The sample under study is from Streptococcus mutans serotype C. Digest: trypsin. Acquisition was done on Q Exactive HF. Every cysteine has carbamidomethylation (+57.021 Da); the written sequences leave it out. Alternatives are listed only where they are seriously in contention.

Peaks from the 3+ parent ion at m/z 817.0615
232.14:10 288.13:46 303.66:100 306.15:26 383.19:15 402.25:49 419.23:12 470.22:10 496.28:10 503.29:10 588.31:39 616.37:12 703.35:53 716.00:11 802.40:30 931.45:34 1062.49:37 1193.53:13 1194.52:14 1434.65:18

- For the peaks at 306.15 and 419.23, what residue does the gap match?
  Taking the difference yields 113.08, in agreement with leucine or isoleucine (L/I), residue mass 113.08.

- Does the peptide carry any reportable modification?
  Yes. Modification(s): deamidation on N17.

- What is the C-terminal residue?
  Arginine, R.

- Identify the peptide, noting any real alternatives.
  GTFIVDPDGIIQMMEVN[Deamidated]ADGIGR
How sure: firm

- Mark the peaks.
  703.35 y7
402.25 y4
288.13 b3-18
588.31 y6
1062.49 y10
931.45 y9
802.40 y8
306.15 b3
1434.65 y13
383.19 int(PDGI)
1193.53 y11
419.23 b4
232.14 y2
496.28 int(PDGII)

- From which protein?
  Alkyl hydroperoxide reductase C (ahpC, O66265), residues 120 to 142.